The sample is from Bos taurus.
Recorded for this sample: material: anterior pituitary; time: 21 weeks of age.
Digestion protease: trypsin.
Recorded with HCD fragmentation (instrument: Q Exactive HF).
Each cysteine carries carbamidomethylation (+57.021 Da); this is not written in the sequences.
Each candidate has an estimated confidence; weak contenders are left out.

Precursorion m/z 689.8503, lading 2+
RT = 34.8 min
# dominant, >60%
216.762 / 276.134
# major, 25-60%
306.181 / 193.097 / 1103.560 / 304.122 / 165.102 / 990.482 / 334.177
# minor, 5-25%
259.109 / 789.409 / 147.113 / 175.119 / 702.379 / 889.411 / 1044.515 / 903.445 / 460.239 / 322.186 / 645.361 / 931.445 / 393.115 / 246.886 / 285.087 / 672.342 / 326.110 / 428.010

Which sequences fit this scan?
FQLSNSGPNSSLK (99%)

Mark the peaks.
276.13 → b2
1103.56 → y11
990.48 → y10
259.11 → b2-NH3
789.41 → y8
147.11 → y1
702.38 → y7
903.45 → y9
645.36 → y6